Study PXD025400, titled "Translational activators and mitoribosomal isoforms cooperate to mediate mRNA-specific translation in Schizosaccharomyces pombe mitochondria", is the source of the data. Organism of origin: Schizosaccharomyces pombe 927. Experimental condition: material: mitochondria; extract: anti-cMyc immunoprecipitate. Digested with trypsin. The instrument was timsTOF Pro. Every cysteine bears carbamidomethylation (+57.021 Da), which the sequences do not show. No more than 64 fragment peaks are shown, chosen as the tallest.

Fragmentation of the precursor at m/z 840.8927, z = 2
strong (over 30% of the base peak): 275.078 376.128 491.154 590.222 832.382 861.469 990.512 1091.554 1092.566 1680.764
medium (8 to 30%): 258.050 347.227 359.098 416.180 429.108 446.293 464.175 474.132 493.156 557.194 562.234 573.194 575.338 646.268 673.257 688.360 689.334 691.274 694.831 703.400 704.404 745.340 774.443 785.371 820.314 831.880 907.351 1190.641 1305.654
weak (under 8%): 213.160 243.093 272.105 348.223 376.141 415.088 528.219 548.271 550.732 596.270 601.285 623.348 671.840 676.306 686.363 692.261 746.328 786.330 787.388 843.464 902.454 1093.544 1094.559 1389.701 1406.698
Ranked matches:
- NCTDVTESAQEVLSK - confident
Monoisotopic mass: 1679.7672 Da
Mass error: +2.2 ppm
Bonds covered: 11 of 14
Protein's organism: Schizosaccharomyces pombe
Neutral mass: 1679.771 Da
Peak assignments:
491.154	b4+
1680.764	parent+
861.469	y8+
990.512	y9+
590.222	b5+
275.078	b2+
1091.554	y10+
832.382	parent-NH3++
376.128	b3+
347.227	y3+
774.443	y7+
673.257	b6-H2O+
575.338	y5+
474.132	b4-NH3+
1190.641	y11+
1305.654	y12+
703.400	y6+
907.351	b8+
416.180	int(ESAQ)
258.050	b2-NH3+
359.098	b3-NH3+
820.314	b7+
831.880	parent-H2O++
691.274	b6+
446.293	y4+
573.194	b5-NH3+
686.363	y6-NH3+
213.160	int(VL)
1406.698	y13+
843.464	y8-H2O+